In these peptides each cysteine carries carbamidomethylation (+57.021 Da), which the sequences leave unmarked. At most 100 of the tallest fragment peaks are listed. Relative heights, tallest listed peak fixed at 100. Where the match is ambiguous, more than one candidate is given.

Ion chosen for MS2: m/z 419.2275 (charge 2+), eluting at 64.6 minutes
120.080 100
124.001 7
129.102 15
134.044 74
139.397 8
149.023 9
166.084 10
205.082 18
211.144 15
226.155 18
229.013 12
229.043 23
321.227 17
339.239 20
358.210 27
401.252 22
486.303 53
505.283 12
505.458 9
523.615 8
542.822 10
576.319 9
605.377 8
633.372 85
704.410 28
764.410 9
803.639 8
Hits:
* KPLFFAD | 98%
Molecular formula: C42H60N8O10
Precursor mass error: -3.3 ppm
Bonds covered: 5 of 6
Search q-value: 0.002
From protein: Annexin A6 (ANXA6, P08133)
Protein positions: 600-606
Observed mass: 836.440 Da
Order not fixed by the main ion series: K1-P2
Marked peaks:
120.080 → imm. F
134.044 → y1
205.082 → y2
211.144 → PL internal
226.155 → b2
321.227 → b3-18
339.239 → b3
358.210 → PLF internal
486.303 → b4
576.319 → PLFFA internal
605.377 → a5
633.372 → b5
704.410 → b6

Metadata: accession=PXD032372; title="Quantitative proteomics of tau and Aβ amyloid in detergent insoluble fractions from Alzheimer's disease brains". Organism: Homo sapiens. Experimental condition: material: frontal cortex; clinical group: Alzheimer's disease. Protein cleavage by Lys-N. These are HCD spectra acquired on Orbitrap Eclipse.